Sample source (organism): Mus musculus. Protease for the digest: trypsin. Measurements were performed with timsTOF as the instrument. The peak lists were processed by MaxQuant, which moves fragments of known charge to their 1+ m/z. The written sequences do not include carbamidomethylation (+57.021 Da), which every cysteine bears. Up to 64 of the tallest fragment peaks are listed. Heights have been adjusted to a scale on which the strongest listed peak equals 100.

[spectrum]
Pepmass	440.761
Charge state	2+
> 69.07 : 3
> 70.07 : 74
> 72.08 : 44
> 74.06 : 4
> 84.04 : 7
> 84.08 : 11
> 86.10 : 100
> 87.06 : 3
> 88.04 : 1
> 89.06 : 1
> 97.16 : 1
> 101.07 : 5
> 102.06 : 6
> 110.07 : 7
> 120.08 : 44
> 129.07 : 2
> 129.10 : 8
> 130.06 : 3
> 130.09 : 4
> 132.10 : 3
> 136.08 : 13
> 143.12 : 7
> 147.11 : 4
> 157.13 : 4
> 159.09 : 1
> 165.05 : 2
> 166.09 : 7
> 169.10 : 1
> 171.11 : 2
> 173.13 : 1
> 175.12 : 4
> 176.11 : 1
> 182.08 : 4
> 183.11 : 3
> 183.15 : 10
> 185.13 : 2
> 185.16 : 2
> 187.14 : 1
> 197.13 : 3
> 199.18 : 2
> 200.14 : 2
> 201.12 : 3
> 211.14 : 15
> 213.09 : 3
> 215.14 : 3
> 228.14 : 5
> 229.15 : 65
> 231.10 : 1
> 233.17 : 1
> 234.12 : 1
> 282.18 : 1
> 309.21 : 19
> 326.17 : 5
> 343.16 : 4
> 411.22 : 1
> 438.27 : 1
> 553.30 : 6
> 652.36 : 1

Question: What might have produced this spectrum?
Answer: AGVDPLVPL
Confidence: 0.98
Could also be: -

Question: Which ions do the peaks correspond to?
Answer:
m/z 70.07: imm(P)
m/z 72.08: imm(V)
m/z 86.10: imm(L/I)
m/z 88.04: imm(D)
m/z 101.07: a2
m/z 129.07: b2
m/z 132.10: y1
m/z 197.13: internal-VP
m/z 200.14: a3
m/z 211.14: y2-H2O
m/z 213.09: internal-DP
m/z 228.14: b3
m/z 229.15: y2
m/z 326.17: internal-DPL
m/z 343.16: b4
m/z 553.30: b6
m/z 652.36: b7

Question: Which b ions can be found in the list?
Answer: b2, b3, b4, b6 and b7.